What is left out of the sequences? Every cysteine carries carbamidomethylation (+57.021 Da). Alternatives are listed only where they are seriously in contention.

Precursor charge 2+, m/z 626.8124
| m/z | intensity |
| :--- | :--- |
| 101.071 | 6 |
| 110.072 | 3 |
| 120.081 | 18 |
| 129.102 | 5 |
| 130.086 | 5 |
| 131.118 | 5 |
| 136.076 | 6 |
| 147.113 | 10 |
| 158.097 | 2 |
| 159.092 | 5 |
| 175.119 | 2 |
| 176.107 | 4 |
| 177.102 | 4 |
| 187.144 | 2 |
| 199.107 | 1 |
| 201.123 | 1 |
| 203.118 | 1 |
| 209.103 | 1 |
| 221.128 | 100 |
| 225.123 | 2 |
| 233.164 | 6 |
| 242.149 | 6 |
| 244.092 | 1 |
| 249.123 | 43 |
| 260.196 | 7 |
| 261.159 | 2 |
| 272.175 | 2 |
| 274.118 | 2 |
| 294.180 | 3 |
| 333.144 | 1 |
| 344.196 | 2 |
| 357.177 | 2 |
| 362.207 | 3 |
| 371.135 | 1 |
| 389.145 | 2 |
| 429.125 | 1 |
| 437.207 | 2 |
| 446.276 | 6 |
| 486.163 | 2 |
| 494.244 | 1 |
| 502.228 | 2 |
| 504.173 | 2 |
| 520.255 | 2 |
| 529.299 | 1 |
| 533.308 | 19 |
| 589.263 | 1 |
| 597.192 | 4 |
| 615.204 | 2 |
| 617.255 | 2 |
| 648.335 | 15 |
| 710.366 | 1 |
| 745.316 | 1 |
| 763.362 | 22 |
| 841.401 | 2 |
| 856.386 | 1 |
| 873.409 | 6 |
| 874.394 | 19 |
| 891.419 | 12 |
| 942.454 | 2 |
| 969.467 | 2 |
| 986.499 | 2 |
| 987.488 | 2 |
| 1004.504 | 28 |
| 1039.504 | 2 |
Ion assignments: 147.113 = y1 | 260.196 = y2 | 446.276 = y3 | 533.308 = y4 | 648.335 = y5 | 763.362 = y6 | 891.419 = y7 | 1004.504 = y8 | 249.123 = b2 | 362.207 = b3 | 129.102 = y1-H2O | 130.086 = y1-NH3 | 873.409 = y7-H2O | 874.394 = y7-NH3 | 437.207 = y7-H2O^2+ | 986.499 = y8-H2O | 494.244 = y8-NH3^2+ | 344.196 = b3-H2O | 221.128 = a2 | 233.164 = int. FL-CO | 242.149 = int. LQ | 244.092 = int. QD | 261.159 = int. FL | 274.118 = int. SW | 357.177 = int. LQD | 371.135 = int. N(deam)SW-H2O | 389.145 = int. N(deam)SW | 502.228 = int. N(deam)SWI | 504.173 = int. DN(deam)SW | 101.071 = imm(Q) | 120.081 = imm(F) | 159.092 = imm(W)
Peptide matches:
1. TFLQDN(deam)SWIK [secure, 99%]
Modified residues: deamidation on N6 | Molecular formula: C58H85N13O18 | Theoretical neutral mass: 1251.6136 Da | Mass error: -2.6 ppm | Source protein: Sciellin (SCEL, O95171) | Protein positions: 38-47 | Species: Homo sapiens | Precursor neutral mass: 1251.610 Da

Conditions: The sample comes from Homo sapiens. Recorded for this sample: material: saliva; clinical group: healthy; fraction: 7. Enzyme: trypsin. Fragmentation was carried out by HCD.